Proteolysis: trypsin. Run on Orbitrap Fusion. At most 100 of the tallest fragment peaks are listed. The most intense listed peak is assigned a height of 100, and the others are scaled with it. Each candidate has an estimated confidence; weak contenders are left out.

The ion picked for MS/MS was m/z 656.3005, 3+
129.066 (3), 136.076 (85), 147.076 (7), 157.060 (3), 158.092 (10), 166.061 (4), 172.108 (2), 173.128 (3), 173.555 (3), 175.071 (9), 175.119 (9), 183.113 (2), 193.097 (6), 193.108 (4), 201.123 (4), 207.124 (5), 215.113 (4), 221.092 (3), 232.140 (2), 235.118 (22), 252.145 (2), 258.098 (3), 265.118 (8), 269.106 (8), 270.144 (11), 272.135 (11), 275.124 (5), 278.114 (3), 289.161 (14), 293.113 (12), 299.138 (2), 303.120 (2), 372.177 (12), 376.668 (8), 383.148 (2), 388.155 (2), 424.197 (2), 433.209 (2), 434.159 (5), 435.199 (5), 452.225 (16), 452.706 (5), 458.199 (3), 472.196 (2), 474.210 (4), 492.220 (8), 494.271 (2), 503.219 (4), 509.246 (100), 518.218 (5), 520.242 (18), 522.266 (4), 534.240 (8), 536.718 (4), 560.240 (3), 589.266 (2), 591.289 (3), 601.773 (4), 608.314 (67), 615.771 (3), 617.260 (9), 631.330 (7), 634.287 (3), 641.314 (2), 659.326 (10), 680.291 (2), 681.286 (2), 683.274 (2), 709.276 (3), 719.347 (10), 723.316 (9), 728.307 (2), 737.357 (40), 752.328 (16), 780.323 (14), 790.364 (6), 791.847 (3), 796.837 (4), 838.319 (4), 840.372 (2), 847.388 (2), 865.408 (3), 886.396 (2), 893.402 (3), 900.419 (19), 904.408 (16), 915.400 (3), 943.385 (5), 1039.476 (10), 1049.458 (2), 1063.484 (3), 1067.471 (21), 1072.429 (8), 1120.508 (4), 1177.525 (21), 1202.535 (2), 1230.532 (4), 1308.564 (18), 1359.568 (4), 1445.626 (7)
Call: SSLPHHMGGYYEVGYGGR
Estimated probability: 99%
Mods: none; Formula: C87H123N25O26S; Intensity explained: 83%; Cleavages seen: 16 of 17; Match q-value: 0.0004; Order taken from the database: none
Peaks accounted for: 136.076 -> imm Y, 147.076 -> a2, 157.060 -> b2-H2O, 158.092 -> y1-NH3, 173.128 -> int(SL-CO), 175.071 -> b2, 175.119 -> y1, 183.113 -> int(SL-H2O), 193.097 -> int(GY-CO), 201.123 -> int(SL), 207.124 -> int(PH-CO), 215.113 -> y2-NH3, 221.092 -> int(GY), 232.140 -> y2, 235.118 -> int(PH), 265.118 -> int(YE-CO), 269.106 -> int(HM), 270.144 -> b3-H2O, 272.135 -> y3-NH3, 275.124 -> int(HH), 278.114 -> int(GGY), 289.161 -> y3, 293.113 -> int(YE), 372.177 -> int(PHH), 383.148 -> int(HMGG), 424.197 -> b8++, 435.199 -> y4-NH3, 452.225 -> y4, 452.706 -> b9++, 492.220 -> y5-NH3, 494.271 -> a5, 503.219 -> int(PHHM), 509.246 -> y5, 522.266 -> b5, 534.240 -> b10++, 560.240 -> int(PHHMG), 589.266 -> y11++, 591.289 -> y6-NH3, 608.314 -> y6, 615.771 -> b11++, 617.260 -> int(PHHMGG), 631.330 -> a6, 641.314 -> b6-H2O, 659.326 -> b6, 680.291 -> b12++, 719.347 -> y7-H2O, 723.316 -> y13++, 737.357 -> y7, 790.364 -> b7, 791.847 -> y14++, 840.372 -> y15++, 847.388 -> b8, 886.396 -> b9-H2O, 900.419 -> y8, 904.408 -> b9, 1039.476 -> a10, 1049.458 -> b10-H2O, 1063.484 -> y9, 1067.471 -> b10, 1120.508 -> y10, 1177.525 -> y11, 1202.535 -> a11, 1230.532 -> b11, 1308.564 -> y12, 1359.568 -> b12, 1445.626 -> y13